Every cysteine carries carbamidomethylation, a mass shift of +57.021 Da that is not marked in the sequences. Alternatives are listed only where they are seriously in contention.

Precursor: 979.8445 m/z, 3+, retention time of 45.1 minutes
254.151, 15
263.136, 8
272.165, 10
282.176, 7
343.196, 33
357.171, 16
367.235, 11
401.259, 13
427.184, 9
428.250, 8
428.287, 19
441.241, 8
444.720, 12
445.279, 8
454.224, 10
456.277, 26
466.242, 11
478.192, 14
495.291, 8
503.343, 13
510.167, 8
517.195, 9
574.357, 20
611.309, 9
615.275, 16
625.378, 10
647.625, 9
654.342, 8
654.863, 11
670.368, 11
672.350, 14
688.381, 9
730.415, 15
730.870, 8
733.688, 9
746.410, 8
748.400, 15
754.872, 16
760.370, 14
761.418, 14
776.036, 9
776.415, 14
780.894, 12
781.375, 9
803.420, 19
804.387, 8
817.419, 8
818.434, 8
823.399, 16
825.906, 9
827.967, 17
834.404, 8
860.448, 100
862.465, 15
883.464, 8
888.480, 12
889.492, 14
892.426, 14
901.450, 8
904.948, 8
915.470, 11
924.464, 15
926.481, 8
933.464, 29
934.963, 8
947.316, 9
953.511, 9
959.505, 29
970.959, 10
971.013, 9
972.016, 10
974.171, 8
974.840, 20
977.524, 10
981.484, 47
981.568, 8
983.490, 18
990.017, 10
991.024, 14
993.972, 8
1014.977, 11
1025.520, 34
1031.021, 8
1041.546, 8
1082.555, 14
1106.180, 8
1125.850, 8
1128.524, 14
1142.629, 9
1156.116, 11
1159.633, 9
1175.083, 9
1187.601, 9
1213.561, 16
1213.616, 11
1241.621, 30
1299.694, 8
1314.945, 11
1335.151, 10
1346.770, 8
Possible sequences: {"GTIALGDFIAEATKN[+0.9840]GAFSLVGGGDSVAAVK": "80%"}
Observed mass: 2936.512 Da
Fragment assignments:
- 574.357: y6
- 746.410: y8
- 803.420: y9
- 860.448: y10
- 1159.633: y13
- 1025.520: y22^2
- 1241.621: y26^2
- 272.165: b3
- 343.196: b4
- 456.277: b5
- 888.480: b9
- 959.505: b10
- 780.894: b16^2
- 933.464: b19^2
- 990.017: b20^2
- 672.350: y7-NH3
- 254.151: b3-H2O
- 495.291: b6-H2O
- 924.464: b19-H2O^2
- 981.484: b20-NH3^2
- 1031.021: b21-NH3^2
- 428.287: a5
- 974.171: precursor-NH3^3

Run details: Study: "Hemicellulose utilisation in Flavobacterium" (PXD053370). Species of origin: Flavobacterium sp. F52. Experimental condition: strain: DSM2064 (UW101); material: whole cells; medium: minimal A medium with glucose. The protein sample was treated with trypsin for digestion. Recorded on Orbitrap Fusion.